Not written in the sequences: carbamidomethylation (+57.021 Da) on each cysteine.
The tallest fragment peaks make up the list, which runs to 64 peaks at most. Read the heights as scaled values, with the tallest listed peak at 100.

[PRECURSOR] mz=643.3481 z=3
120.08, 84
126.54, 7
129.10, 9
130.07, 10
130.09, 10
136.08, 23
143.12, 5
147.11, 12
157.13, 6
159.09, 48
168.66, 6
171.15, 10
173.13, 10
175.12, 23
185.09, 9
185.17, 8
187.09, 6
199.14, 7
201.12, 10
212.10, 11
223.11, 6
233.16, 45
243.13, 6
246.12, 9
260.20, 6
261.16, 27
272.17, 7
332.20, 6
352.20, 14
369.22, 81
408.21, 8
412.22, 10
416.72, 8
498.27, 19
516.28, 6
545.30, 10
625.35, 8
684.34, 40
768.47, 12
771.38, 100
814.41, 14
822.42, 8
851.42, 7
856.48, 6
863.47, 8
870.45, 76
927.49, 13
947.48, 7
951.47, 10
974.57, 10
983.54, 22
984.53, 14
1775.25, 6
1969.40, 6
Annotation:
175.12,y1
272.17,y2
369.22,y3
498.27,y4
684.34,y5
771.38,y6
870.45,y7
983.54,y8
261.16,b2
332.20,b3
352.20,y3-NH3
516.28,b5-H2O
814.41,b8-H2O
927.49,b9-H2O
233.16,a2
173.13,int(SL-CO)
201.12,int(SL)
212.10,int(PN)
412.22,int(PNSL)
120.08,imm F
159.09,imm W
What it could be:
1) FLATTPNSLLVSWQ(+0.98)PPR: 99%
Modifications: deamidation on Q14
Calculated mass: 1927.0203 Da
Precursor error: +1.1 ppm
Matched intensity: 70%
Cleavages seen: 10 of 16
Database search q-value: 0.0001
Source protein: Fibronectin (FN1, P02751)
Protein positions: 2002-2018
Neutral mass: 1927.022 Da
Order not shown by the fragments: F1-L2, T4-L9

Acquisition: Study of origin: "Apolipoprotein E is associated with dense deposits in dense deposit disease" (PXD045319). Species: Homo sapiens. Sample conditions: material: laser-microdissected glomeruli (FFPE kidney biopsy). Proteolytic enzyme: trypsin.